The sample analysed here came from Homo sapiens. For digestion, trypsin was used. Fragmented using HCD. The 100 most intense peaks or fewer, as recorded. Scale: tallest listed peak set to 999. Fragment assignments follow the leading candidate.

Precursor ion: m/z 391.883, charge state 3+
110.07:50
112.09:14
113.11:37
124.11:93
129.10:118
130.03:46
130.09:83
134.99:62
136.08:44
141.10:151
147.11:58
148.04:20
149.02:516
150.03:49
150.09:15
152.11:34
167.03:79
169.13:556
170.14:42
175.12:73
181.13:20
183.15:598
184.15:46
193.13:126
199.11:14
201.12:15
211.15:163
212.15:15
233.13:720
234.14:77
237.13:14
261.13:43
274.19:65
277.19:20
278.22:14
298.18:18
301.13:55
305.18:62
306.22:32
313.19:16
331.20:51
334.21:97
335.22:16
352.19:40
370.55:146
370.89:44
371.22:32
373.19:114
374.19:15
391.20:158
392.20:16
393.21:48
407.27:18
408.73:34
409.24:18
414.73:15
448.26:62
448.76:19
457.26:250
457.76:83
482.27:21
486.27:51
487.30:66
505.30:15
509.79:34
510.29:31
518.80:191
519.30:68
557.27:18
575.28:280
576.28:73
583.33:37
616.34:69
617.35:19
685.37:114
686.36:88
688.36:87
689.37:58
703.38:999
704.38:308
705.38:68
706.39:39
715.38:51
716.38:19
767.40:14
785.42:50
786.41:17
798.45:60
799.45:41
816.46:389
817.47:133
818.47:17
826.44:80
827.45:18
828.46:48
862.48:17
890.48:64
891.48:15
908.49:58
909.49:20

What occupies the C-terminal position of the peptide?
Lysine (K).

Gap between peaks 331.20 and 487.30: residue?
Peak-to-peak difference 156.10; matches arginine (R), residue mass 156.10.

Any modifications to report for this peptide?
Yes, report oxidation on M1.

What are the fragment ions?
147.11 (y1 +K) | 331.20 (y3 +PS) | 487.30 (y4 +R) | 616.34 (y5 +E) | 703.38 (y6 +S) | 352.19 (y6^2) | 816.46 (y7 +L) | 408.73 (y7^2) | 457.26 (y8^2 +P) | 305.18 (y8^3) | 261.13 (b2 +M[Oxidation]L) | 129.10 (y1-18) | 130.09 (y1-17) | 313.19 (y3-18) | 685.37 (y6-18) | 686.36 (y6-17) | 798.45 (y7-18) | 448.26 (y8-18^2) | 407.27 (b4-64) | 233.13 (a2) | 370.55 (prec-64^3) | 298.18 (int PLS) | 373.19 (int SER) | 486.27 (int LSER) | 583.33 (int PLSER) | 112.09 (Imm-R-17) | 234.14 (a2+i) | 370.89 (prec-64^3+i) | 371.22 (prec-64^3+2i) | 374.19 (int SER+i) | 409.24 (y7^2+i) | 448.76 (y8-18^2+i) | 457.76 (y8^2+i) | 704.38 (y6+i) | 705.38 (y6+2i) | 706.39 (y6+3i) | 799.45 (y7-18+i) | 817.47 (y7+i) | 818.47 (y7+2i)

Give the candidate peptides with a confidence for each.
1. M[Oxidation]LPLSERPSK (99%)